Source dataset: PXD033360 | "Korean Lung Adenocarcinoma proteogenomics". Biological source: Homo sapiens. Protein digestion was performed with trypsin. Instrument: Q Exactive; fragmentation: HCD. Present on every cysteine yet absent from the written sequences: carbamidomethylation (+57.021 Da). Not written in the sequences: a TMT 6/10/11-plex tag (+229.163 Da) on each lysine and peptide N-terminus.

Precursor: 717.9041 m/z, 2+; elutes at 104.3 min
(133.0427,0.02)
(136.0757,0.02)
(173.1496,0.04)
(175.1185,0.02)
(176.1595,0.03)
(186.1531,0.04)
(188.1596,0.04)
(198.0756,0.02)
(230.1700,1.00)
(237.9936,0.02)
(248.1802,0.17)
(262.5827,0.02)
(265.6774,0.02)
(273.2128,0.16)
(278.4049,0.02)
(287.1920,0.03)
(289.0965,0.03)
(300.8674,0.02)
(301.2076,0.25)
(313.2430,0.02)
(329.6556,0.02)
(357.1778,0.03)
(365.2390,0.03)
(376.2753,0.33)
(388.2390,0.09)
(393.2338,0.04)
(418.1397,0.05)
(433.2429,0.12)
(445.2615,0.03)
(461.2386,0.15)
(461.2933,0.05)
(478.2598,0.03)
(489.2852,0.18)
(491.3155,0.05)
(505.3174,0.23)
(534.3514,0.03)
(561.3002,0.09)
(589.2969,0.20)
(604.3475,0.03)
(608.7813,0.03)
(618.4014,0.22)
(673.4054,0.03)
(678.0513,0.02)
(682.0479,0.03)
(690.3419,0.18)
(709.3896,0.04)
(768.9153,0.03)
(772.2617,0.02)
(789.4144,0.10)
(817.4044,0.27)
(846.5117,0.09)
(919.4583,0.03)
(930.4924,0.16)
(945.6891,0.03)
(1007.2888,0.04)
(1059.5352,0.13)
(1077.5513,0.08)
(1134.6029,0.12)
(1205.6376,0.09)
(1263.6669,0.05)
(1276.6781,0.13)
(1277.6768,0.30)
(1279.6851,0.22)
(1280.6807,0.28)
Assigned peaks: y1 +K (376.2753), y2 +E (505.3174), y3 +L (618.4014), y5 +EV (846.5117), y7 +CQ (1134.6029), b1 +A (301.2076), b2 +C (461.2386), b3 +Q (589.2969), b5 +EV (817.4044), b6 +L (930.4924), b7 +E (1059.5352), a1 (273.2128), a2 (433.2429), a3 (561.3002), a5 (789.4144), parent-NH3^2+ (709.3896), internal QEV (357.1778), internal CQE (418.1397), C(cam) immonium (133.0427), cleaved tag (230.1700)
Best candidate: ACQEVLEK
ID confidence: 0.99
Modifications: only the fixed ones; Calculated monoisotopic mass: 1433.7954 Da; Matched intensity: 58%; Cleavages seen: 6 of 7; Source protein: Phosphatidylinositol 4-kinase beta (PI4KB, Q9UBF8); Location: 51-58; Organism: Homo sapiens; Order not shown by the fragments: E4-V5